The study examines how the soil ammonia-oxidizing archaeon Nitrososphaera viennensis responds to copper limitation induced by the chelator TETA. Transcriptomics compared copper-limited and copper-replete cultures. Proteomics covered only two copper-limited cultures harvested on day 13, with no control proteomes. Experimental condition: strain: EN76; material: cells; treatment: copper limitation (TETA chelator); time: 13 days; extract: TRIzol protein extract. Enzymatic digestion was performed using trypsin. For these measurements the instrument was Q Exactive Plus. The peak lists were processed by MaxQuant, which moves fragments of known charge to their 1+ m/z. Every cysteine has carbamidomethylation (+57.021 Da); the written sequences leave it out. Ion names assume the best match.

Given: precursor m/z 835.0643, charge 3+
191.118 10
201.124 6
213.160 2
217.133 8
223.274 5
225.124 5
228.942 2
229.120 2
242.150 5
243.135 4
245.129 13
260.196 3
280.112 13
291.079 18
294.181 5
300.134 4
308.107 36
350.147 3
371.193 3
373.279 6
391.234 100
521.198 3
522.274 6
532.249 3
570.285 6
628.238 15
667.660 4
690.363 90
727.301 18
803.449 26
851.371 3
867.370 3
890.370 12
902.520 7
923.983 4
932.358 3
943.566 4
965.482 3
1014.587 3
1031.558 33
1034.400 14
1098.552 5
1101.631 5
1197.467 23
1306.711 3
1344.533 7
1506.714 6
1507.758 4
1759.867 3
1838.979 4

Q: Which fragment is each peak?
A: EV-CO internal (201.124), VI internal (213.160), PF-CO internal (217.133), EV internal (229.120), PF internal (245.129), a2 (280.112), y2 (294.181), b2 (308.107), PDH internal (350.147), y3 (391.234), y4 (522.274), PDHYD internal (628.238), y6 (690.363), PDHYDV internal (727.301), y7 (803.449), y8 (902.520), y15(2+) (923.983), y9 (1031.558), b8 (1034.400), y18(2+) (1098.552), b9 (1197.467), y11 (1306.711), b10 (1344.533)

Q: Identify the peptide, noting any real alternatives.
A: FCPDHYDVYFKEVIPAMPFK
ID confidence: 0.99